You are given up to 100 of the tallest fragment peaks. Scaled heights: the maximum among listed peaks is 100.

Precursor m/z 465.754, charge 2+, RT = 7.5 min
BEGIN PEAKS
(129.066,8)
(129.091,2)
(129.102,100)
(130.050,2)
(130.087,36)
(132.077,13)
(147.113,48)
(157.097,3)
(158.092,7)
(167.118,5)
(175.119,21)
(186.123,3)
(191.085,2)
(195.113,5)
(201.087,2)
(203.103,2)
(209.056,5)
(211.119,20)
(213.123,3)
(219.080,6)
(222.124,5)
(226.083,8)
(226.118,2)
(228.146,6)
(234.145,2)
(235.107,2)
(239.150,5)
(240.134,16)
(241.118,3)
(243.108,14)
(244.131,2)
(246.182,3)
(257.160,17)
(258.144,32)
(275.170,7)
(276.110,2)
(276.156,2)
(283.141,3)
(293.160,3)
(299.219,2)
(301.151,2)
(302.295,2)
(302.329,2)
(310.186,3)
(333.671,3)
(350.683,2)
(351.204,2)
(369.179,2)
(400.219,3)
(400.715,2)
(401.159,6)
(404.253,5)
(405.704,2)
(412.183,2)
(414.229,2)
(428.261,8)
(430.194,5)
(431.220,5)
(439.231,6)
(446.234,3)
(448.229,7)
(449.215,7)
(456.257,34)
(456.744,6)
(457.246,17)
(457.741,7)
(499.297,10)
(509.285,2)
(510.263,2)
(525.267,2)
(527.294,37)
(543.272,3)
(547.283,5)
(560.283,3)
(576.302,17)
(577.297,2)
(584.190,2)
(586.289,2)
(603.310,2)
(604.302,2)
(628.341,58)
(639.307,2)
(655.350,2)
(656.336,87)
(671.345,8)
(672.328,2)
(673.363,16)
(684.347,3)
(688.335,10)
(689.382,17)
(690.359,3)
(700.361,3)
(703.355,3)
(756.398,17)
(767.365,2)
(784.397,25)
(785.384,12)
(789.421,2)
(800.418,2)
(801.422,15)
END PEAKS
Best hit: ARVEAEQK, 0.99
Modified residues: none
Formula: C38H67N13O14
Monoisotopic mass: 929.4930 Da
Intensity explained: 62%
Cleavages seen: 5 of 7
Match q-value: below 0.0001
Source protein: Caldesmon 1 (Cald1, E9QA15)
Protein positions: 293-300
Order not fixed by the main ion series: A1-R2, V3-E4
Identified fragments: y1-H2O at 129.102 | y1-NH3 at 130.087 | y1 at 147.113 | b2-NH3 at 211.119 | b2 at 228.146 | y2-H2O at 257.160 | y2-NH3 at 258.144 | y2 at 275.170 | a3 at 299.219 | b3-NH3 at 310.186 | a4 at 428.261 | b4-NH3 at 439.231 | b4 at 456.257 | precursor-H2O 2+ at 456.744 | precursor-NH3 2+ at 457.246 | a5 at 499.297 | b5-H2O at 509.285 | b5-NH3 at 510.263 | b5 at 527.294 | y5-H2O at 586.289 | a6 at 628.341 | b6-NH3 at 639.307 | b6 at 656.336 | y6 at 703.355 | a7 at 756.398 | b7-NH3 at 767.365 | b7 at 784.397

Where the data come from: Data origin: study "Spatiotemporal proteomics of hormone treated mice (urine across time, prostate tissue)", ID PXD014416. The sample was sourced from Mus musculus. Recorded for this sample: material: prostate; treatment: untreated; time: 8 weeks. Enzyme: trypsin. Instrument = Q Exactive; fragmentation = HCD.